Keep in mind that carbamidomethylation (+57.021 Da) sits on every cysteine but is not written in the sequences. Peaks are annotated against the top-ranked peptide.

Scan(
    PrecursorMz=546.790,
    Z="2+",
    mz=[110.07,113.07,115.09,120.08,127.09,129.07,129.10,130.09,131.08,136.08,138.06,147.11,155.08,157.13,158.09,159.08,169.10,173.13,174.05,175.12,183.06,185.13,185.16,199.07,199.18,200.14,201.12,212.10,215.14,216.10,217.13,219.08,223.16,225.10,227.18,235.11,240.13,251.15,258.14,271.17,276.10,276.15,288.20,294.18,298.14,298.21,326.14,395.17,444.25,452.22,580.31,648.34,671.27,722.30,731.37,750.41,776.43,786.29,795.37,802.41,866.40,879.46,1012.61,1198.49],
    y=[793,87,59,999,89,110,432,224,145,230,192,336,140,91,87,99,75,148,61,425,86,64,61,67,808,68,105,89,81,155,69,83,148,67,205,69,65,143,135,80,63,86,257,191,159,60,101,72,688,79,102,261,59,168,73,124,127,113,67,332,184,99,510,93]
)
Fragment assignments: 147.11 is y1; 276.15 is y2; 444.25 is y4; 648.34 is y6; 795.37 is y7; 866.40 is y8; 227.18 is b2; 298.21 is b3; 129.10 is y1-18; 130.09 is y1-17; 258.14 is y2-18; 731.37 is y7-64; 802.41 is y8-64; 199.18 is a2; 276.10 is int AM[Oxidation]G; 298.14 is int PAE; 120.08 is imm F
Candidate sequences:
- LIAM[Oxidation]GFPAEK | 0.99
Modified residues: oxidation on M4
Backbone bonds with an ion: 6 of 9
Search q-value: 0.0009
Residues the ladder does not order: G5-F6, P7-A8

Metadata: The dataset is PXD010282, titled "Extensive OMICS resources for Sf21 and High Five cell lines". Organisms in this study: Spodoptera frugiperda and Trichoplusia ni. The sample: strain: Sf21; material: cells; extract: tryptic peptides, high pH reversed-phase prefractionated; method: MaxQuant Andromeda peak list, HCD FTMS. Enzyme used for proteolysis: trypsin. Where isotope peaks gave a fragment's charge, it was converted to its singly charged m/z.